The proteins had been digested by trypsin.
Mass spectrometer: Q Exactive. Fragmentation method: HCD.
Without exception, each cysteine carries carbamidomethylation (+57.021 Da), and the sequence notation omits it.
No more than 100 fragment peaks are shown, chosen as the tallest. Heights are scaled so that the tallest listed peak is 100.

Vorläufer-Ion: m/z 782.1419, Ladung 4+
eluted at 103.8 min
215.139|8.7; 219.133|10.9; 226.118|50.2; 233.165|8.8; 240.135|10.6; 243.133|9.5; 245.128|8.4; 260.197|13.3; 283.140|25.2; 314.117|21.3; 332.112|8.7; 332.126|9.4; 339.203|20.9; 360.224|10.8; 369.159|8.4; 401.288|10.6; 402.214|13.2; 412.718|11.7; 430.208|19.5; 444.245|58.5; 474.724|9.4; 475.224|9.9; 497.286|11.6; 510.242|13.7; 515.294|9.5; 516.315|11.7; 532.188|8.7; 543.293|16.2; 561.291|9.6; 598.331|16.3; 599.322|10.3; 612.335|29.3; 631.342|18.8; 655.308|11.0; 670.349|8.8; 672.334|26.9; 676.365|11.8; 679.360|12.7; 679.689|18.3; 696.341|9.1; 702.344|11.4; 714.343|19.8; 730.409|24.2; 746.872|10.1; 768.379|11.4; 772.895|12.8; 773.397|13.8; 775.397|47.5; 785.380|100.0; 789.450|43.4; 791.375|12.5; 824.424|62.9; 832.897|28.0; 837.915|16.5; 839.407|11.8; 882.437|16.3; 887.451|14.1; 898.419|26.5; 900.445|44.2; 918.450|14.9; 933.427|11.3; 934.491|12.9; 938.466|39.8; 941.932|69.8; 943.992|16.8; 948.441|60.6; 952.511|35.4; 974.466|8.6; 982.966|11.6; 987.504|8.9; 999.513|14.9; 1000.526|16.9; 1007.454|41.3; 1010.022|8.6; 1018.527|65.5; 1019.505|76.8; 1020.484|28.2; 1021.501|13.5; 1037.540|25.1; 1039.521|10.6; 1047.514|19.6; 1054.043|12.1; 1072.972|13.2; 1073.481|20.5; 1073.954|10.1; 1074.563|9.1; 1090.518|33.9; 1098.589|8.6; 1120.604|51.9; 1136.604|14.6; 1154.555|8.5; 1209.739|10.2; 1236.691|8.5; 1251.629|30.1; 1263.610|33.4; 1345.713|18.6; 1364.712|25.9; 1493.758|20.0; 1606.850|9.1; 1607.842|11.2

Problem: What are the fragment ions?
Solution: 360.224 y4, 497.286 y5 +H, 598.331 y6 +T, 243.133 y7 3+ +E, 824.424 y8 +P, 412.718 y8 2+, 938.466 y9 +N, 1037.540 y10 +V, 1136.604 y11 +V, 1251.629 y12 +D, 1364.712 y13 +I, 1493.758 y14 +E, 1606.850 y15 +L, 934.491 y17 2+ +NF, 1018.527 y19 2+ +PA, 679.360 y19 3+, 1054.043 y20 2+ +A, 599.322 b5, 714.343 b6 +D, 785.380 b7 +A, 948.441 b8 +Y, 474.724 b8 2+, 510.242 b9 2+ +A, 1090.518 b10 +A, 1010.022 y19-NH3 2+, 240.135 b2-NH3, 696.341 b6-H2O, 1073.481 b10-NH3, 283.140 internal PAN, 430.208 internal PANF, 543.293 internal PANFL, 672.334 internal PANFLE, 475.224 b8 2+ isotope, 679.689 y19 3+ isotope, 1607.842 y15 isotope

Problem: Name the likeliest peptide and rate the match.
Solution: KQNLDDAYAAPANFLEIDVVNPETHGVGK
Conf.: 99%

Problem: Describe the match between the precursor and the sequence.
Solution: The calculated m/z comes out at 782.1439, for an error of -2.6 ppm.

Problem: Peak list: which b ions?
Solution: b5, b6, b7, b8, b9 and b10.

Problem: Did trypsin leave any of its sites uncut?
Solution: The chain stayed uncut after K1, which makes 1.